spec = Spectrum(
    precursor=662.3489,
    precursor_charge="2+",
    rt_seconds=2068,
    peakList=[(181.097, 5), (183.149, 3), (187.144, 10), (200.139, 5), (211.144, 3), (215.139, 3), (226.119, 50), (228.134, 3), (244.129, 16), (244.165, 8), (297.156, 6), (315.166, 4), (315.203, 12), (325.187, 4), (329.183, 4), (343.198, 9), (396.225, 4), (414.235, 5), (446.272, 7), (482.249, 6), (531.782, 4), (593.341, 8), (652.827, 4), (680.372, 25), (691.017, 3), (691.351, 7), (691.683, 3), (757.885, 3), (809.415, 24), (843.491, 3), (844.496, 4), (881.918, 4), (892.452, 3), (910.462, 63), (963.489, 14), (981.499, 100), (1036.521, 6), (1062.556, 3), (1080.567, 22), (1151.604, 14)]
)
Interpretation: ATAVATESFSAIR
How sure: very strong
Formula: C57H94N16O20 | Calculated mass: 1322.6830 Da | Error: +0.2 ppm | Explained intensity: 81% | Protein: Uncharacterized protein (CTHT_0057800, G0SCM9) | Position in protein: 257-269 | Organism: Chaetomium thermophilum | Observed mass: 1322.683 Da | Order not shown by the fragments: A1-T2, S10-R13
Identified fragments: 446.272 y4, 593.341 y5, 680.372 y6, 809.415 y7, 910.462 y8, 981.499 y9, 1080.567 y10, 1151.604 y11, 244.129 b3, 343.198 b4, 414.235 b5, 892.452 y8-H2O, 963.489 y9-H2O, 482.249 y9-H2O^2, 1062.556 y10-H2O, 531.782 y10-H2O^2, 226.119 b3-H2O, 325.187 b4-H2O, 396.225 b5-H2O, 315.203 a4

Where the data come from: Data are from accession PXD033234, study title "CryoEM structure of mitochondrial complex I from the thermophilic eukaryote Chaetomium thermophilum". Sample: Thermochaetoides thermophila. The sample: material: purified mitochondrial complex I. Protease used: trypsin. The mass spectrometer used was Orbitrap Fusion Lumos, with HCD as the fragmentation method.